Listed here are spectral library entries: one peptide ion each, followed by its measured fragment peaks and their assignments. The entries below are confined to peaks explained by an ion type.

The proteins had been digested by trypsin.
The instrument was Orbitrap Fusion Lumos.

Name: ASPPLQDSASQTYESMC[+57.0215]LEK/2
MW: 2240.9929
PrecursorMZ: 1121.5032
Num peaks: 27
129.1019 25 y1-18
130.0857 21 y1-17
133.0426 23 imm C(cam)
136.0757 34 imm Y
147.1124 34 y1
238.1183 17 b3-18
258.1427 41 y2-18
276.1539 40 y2
308.1967 60 int(PPL)
339.2044 16 int(PLQ)
379.1097 17 int(SMC[+57.0215])
389.2399 43 y3
403.1658 21 int(C[+57.0215]LE)
436.2536 94 int(PPLQ)
454.2304 29 int(PLQD)
549.2697 97 y4
551.2820 100 int(PPLQD)
638.3136 16 int(PPLQDS)
680.3120 22 y5
691.3377 10 b7-18
709.3478 22 b7
767.3394 99 y6
796.3915 11 b8
896.3844 44 y7
1059.4470 33 y8
1160.5024 39 y9
2066.9141 67 y18-17
Est. probability: 99%

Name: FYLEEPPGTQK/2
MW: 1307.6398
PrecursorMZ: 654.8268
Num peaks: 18
101.0708 15 imm Q
120.0806 33 imm F
129.1018 7 y1-18
136.0755 32 imm Y
147.1129 9 y1
215.1386 14 int(LE-28)
230.1134 6 int(TQ)
243.1332 11 int(LE)
283.1437 64 a2
311.1384 31 b2
530.2918 15 y5
609.3318 13 y6-18
627.3452 100 y6
738.3743 14 y7-18
756.3885 9 y7
867.4217 5 y8-18
885.4304 18 y8
998.5157 30 y9
Est. probability: 99%

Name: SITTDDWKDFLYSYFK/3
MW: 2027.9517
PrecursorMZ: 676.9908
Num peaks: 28
120.0807 25 imm F
129.1023 15 y1-18
130.0856 7 y1-17
136.0754 14 imm Y
147.1122 12 y1
159.0911 9 imm W
173.1281 100 a2
175.1064 3 int(TT-28)
201.1232 13 b2
203.1021 5 int(TT)
235.1086 4 int(DF-28)
263.1017 3 int(DF)
276.1712 3 y2-18
294.1810 19 y2
302.1734 3 b3
318.1308 3 int(TTD)
332.1111 4 int(TDD)
376.1906 3 int(DFL)
433.1585 9 int(TTDD)
457.2450 6 y3
511.2570 3 int(FLYS)
544.2798 15 y4
707.3431 16 y5
967.4980 7 y7
1082.5181 23 y8
1210.6174 11 y9
1727.8077 10 y13
1828.8464 29 y14
Est. probability: 99%

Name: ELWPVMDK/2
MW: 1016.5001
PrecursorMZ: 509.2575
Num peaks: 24
102.0546 2 a1
129.1017 6 y1-18
130.0863 2 y1-17
147.1121 8 y1
159.0914 96 imm W
169.1331 9 int(PV-28)
197.1279 24 int(PV)
215.1384 35 a2
225.1228 4 b2-18
243.1339 8 b2
244.1301 2 y2-18
262.1393 14 y2
284.1371 2 int(WP)
328.1677 5 int(PVM)
375.1722 2 y3-18
379.6801 4 y6-17^2+
383.2058 4 int(WPV)
393.1790 31 y3
411.2009 5 b3-18
443.1934 14 int(PVMD)
492.2484 9 y4
571.2883 3 y5-18
589.3003 100 y5
775.3777 24 y6
Est. probability: 99%

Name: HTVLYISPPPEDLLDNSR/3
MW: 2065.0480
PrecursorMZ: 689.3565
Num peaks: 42
110.0713 6 imm H
136.0756 4 imm Y
157.0971 3 int(SP-28)
167.1168 1 int(PP-28)
175.1192 2 y1
183.1119 2 int(TV-18)
185.0907 2 int(SP)
195.1116 2 int(PP)
199.1061 1 int(PE-28)
201.1216 2 int(TV)
227.1007 1 int(PE)
239.1136 8 b2
320.1706 2 b3-18
338.1812 6 b3
342.1281 2 int(PED)
376.1916 11 y3
421.2079 1 int(PPPE)
423.2708 2 a4
433.2523 2 b4-18
439.1794 2 int(PPED)
451.2654 15 b4
491.2194 5 y4
536.2358 2 int(PPPED)
586.3353 4 a5
596.3206 5 b5-18
604.3029 6 y5
614.3282 23 b5
665.3456 1 int(PPEDLL)
683.3448 4 precursor-18^3+
709.3982 3 b6-18
717.3871 11 y6
727.4154 8 b6
796.4343 34 b7-18
814.4438 13 b7
832.4146 10 y7
943.4491 2 y8-18
961.4550 6 y8
1058.5090 66 y9
1138.5382 2 y10-17
1155.5621 100 y10
1252.6156 36 y11
1339.6385 2 y12
Est. probability: 99%